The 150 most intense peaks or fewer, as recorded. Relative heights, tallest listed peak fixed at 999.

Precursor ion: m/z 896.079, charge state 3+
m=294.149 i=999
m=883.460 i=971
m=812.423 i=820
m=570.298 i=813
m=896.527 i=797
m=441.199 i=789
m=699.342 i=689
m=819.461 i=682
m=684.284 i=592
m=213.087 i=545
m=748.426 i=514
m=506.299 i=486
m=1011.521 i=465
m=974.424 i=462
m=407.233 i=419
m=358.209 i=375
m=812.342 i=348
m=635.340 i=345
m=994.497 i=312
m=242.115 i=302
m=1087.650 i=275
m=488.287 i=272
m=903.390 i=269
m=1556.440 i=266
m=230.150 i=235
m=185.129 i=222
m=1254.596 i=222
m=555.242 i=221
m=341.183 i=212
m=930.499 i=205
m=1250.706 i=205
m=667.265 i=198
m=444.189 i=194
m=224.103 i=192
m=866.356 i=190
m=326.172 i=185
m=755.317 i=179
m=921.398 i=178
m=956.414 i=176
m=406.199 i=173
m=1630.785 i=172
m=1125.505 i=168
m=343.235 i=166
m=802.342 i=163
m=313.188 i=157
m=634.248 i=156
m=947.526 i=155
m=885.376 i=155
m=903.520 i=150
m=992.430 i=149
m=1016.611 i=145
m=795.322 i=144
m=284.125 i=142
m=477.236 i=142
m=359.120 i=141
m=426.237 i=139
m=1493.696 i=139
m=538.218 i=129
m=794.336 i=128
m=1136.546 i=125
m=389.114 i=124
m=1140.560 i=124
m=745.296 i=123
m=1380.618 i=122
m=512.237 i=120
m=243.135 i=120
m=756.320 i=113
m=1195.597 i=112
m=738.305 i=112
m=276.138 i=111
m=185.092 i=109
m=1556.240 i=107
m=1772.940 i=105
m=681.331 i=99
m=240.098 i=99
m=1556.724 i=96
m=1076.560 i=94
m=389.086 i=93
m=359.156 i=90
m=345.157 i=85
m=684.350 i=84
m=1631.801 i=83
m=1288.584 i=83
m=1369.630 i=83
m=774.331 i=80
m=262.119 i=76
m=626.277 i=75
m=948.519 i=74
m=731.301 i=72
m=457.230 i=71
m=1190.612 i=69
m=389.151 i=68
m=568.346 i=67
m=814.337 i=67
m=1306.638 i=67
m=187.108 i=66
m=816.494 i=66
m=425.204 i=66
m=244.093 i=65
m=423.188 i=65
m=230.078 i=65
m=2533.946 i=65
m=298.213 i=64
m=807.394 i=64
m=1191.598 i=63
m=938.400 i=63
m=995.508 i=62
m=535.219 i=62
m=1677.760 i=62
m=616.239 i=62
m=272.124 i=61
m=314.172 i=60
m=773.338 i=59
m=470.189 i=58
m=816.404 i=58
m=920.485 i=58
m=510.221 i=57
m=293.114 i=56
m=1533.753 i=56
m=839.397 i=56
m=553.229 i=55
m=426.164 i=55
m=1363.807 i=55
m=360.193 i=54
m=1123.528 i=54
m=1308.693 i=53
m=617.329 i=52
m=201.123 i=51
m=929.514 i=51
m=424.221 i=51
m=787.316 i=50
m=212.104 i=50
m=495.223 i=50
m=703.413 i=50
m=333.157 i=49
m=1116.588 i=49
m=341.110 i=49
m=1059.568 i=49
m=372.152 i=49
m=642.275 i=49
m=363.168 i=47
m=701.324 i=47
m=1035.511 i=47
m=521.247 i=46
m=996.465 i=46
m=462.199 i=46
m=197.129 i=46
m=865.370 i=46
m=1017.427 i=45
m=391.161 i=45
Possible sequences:
1) ATSVGDEGGFAPDLDNEQALEYIM[Oxidation]K | 0.99
Calculated monoisotopic mass: 2685.2116 Da; Bonds covered: 13 of 24; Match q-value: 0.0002; Protein match: Enolase (eno, A0AAE6M6D2); Position in protein: 199-223
Annotated peaks: {"294.15": "y2", "883.46": "y7", "812.42": "y6", "570.30": "y4", "441.20": "internal-PDLD", "699.34": "y5", "819.46": "y7-CH4SO", "684.28": "internal-PDLDNE", "748.43": "y6-CH4SO", "506.30": "y4-CH4SO", "1011.52": "y8", "974.42": "b11-H2O", "407.23": "y3", "635.34": "y5-CH4SO", "994.50": "y8-NH3", "242.12": "b3-H2O", "903.39": "b10-H2O", "230.15": "y2-CH4SO", "1254.60": "y10", "555.24": "internal-PDLDN", "341.18": "b4-H2O", "326.17": "internal-PDL", "921.40": "b10", "406.20": "internal-LEY", "343.24": "y3-CH4SO", "313.19": "internal-QAL", "947.53": "y8-CH4SO", "992.43": "b11", "284.13": "internal-APD", "477.24": "internal-ALEY", "359.12": "internal-DNE", "1140.56": "y9", "276.14": "y2-H2O", "681.33": "y5-H2O", "1076.56": "y9-CH4SO", "359.16": "internal-SVGD", "1369.63": "y11", "774.33": "b9", "262.12": "internal-GGF", "1190.61": "y10-CH4SO", "244.09": "internal-EGG", "995.51": "y8-NH3 13C", "1677.76": "y14-NH3", "272.12": "internal-VGD", "314.17": "internal-ALE", "1533.75": "y13-CH4SO", "839.40": "y14-NH3++", "1123.53": "y9-NH3", "333.16": "internal-GGFA", "341.11": "internal-DNE-H2O", "372.15": "internal-NEQ", "642.28": "b7-H2O", "391.16": "internal-EGGF"}

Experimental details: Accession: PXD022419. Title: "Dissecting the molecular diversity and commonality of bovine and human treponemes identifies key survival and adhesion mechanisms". Sample conditions: organism: Treponema phagedenis; material: cell pellet. The digest was prepared with trypsin. Instrument for these spectra: Q Exactive.